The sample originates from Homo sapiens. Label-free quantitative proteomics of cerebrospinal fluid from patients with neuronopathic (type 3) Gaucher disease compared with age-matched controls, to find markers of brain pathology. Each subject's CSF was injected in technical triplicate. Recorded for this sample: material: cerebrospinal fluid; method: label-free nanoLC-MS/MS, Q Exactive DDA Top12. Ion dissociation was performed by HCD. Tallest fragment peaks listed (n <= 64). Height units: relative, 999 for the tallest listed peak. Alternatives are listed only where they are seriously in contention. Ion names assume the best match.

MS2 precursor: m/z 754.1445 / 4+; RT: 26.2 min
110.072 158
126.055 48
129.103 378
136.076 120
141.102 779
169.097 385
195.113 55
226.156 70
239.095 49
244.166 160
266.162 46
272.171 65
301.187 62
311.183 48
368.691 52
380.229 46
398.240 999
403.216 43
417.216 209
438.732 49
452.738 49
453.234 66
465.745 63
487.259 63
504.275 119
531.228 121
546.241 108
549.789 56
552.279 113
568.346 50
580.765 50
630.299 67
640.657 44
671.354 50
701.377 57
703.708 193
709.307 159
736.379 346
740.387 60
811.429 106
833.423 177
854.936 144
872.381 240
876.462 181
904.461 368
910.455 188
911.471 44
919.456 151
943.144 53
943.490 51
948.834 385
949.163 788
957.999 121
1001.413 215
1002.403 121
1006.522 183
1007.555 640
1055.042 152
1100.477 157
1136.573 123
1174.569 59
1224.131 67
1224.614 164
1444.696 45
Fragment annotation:
  110.072 imm. H
  129.103 y1-H2O+
  141.102 a2+
  169.097 b2+
  195.113 int PP
  226.156 y2-H2O+
  244.166 y2+
  266.162 int HK
  301.187 y3+
  311.183 int PGR
  380.229 y4-H2O+
  398.240 y4+
  452.738 b9++
  504.275 y11++
  549.789 b11++
  568.346 y6+
  671.354 y20+++
  701.377 y14++
  703.708 y21+++
  740.387 y8+
  811.429 y9+
  904.461 b9+
  948.834 y28+++
  949.163 y28+++ iso1
  957.999 y19++
  1006.522 y20++
  1007.555 y11+
  1055.042 y21++
Peptide: APPGRPEAQPPPLSSEHKEPVAGDAVPGPK picked at isotope +1 (0.90)
Modified residues: none
Intensity explained: 62%
Source protein: Neurosecretory protein VGF (VGF, O15240)
Position in protein: 23-52
Protein's organism: Homo sapiens